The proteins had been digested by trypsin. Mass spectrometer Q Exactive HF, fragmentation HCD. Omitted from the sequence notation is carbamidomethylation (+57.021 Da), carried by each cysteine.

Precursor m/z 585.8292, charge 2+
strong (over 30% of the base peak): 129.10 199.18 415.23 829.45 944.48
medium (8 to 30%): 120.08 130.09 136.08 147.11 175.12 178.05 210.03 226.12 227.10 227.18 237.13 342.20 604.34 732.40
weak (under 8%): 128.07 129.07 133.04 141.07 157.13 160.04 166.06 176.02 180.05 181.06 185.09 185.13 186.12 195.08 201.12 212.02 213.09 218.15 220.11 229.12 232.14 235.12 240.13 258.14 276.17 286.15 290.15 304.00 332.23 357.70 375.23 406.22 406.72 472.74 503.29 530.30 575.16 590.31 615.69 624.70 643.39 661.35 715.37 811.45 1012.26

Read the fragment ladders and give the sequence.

The neutral mass is 1169.644 Da for the 2+ precursor at m/z 585.8292.

The y ions, taken from the C-terminus, build up from water plus a proton (19.018):
y1 175.12: +156.10 = R
y2 276.17: +101.05 = T
y3 375.23: +99.06 = V
y4 503.29: +128.06 = Q
y5 604.34: +101.05 = T
y6 732.40: +128.06 = Q
y7 829.45: +97.05 = P
y8 944.48: +115.03 = D
Mass difference, last y ion to MH+: 226.17 = a gap consistent with L/I + L/I

The b series is read from the N-terminus and starts from a proton (1.007):
b2 227.18: +226.17 = a gap consistent with L/I + L/I
b3 342.20: +115.02 = D

Partial sequence: [gap 226.17]DPQTQVTR.

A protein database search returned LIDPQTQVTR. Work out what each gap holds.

Gap 226.17 -> LI (226.168)
Whole peptide: calculated 1169.640 Da, measured 1169.644.

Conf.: 0.99
Assignments: 175.12 y1 | 185.09 internal-DP-28 | 199.18 a2 | 201.12 internal-VT | 213.09 internal-DP | 226.12 internal-PQ | 227.18 b2 | 229.12 internal-ID | 276.17 y2 | 342.20 b3 | 357.70 y6-18^2 | 375.23 y3 | 406.22 y7-18^2 | 406.72 y7-17^2 | 415.23 y7^2 | 472.74 y8^2 | 503.29 y4 | 604.34 y5 | 715.37 y6-17 | 732.40 y6 | 829.45 y7 | 944.48 y8